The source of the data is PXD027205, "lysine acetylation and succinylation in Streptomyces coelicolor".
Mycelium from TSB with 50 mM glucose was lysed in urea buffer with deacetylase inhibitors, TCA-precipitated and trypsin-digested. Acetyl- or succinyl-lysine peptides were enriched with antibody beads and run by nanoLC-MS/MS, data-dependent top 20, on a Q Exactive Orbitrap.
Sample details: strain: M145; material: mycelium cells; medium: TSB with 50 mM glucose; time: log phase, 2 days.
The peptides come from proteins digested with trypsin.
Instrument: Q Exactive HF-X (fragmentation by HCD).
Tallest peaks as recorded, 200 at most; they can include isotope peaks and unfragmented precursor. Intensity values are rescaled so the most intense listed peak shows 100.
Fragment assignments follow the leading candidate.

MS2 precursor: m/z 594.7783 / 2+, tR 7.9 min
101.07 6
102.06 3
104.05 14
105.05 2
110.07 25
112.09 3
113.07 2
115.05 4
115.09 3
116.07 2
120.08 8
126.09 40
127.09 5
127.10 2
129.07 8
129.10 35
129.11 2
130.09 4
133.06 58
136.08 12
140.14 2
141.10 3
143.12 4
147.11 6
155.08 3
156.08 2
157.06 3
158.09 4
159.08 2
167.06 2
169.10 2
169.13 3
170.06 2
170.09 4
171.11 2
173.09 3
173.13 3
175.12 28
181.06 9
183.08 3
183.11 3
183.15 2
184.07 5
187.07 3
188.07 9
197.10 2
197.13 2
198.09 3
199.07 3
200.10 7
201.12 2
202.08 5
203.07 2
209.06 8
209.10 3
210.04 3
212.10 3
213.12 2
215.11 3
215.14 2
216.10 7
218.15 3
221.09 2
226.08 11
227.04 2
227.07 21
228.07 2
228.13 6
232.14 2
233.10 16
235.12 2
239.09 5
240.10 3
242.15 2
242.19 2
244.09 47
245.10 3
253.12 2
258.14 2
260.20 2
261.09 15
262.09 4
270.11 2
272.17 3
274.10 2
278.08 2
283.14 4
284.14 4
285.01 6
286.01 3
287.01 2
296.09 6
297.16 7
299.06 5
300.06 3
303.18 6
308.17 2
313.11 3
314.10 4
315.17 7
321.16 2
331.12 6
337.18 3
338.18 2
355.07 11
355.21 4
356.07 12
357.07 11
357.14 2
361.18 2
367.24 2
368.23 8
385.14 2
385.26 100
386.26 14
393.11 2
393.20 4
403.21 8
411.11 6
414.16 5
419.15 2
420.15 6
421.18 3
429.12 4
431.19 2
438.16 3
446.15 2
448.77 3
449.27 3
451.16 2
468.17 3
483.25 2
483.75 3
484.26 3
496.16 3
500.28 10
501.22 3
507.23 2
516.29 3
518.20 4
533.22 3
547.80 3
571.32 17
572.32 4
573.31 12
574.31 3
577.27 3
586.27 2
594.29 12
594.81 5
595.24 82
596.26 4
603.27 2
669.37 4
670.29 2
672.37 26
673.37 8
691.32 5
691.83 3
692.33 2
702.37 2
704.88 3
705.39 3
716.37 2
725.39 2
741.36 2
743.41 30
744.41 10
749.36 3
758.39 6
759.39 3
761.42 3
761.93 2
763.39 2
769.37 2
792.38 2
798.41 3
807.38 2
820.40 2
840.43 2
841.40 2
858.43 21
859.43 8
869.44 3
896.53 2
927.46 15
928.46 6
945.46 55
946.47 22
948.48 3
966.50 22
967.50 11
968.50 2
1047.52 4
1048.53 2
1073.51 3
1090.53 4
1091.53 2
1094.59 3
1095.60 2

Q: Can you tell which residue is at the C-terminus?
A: It is arginine (R).

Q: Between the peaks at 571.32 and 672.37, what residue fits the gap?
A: Between the peaks lies a gap of 101.05, matching threonine (T), for which the residue mass is 101.05.

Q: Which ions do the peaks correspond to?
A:
175.12  y1+
385.26  y3+
500.28  y4+
571.32  y5+
672.37  y6+
743.41  y7+
858.43  y8+
945.46  y9+
244.09  b2+
331.12  b3+
446.15  b4+
158.09  y1-NH3+
367.24  y3-H2O+
368.23  y3-NH3+
483.25  y4-NH3+
725.39  y7-H2O+
841.40  y8-NH3+
927.46  y9-H2O+
226.08  b2-H2O+
227.07  b2-NH3+
313.11  b3-H2O+
314.10  b3-NH3+
429.12  b4-NH3+
216.10  a2+
586.27  p-NH3++
155.08  int(AT-H2O)
159.08  int(DA-CO)
173.09  int(AT)
187.07  int(DA)
203.07  int(SD)
274.10  int(SDA)
101.07  immonium Q
112.09  immonium R-NH3
129.11  immonium R
228.07  b2-NH3+ isotope
245.10  b2+ isotope
386.26  y3+ isotope
572.32  y5+ isotope
673.37  y6+ isotope
744.41  y7+ isotope
859.43  y8+ isotope
928.46  y9-H2O+ isotope
946.47  y9+ isotope

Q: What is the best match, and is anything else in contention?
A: DQSDATADPLR, confident, 99%

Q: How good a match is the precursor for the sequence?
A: From the calculated m/z, 594.7782, an error of +0.2 ppm follows.

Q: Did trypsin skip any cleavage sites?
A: No missed sites.

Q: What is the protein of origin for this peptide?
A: Diaminobutyrate-pyruvate aminotransferase (SCO6279, Q93S10), residues 435 to 445.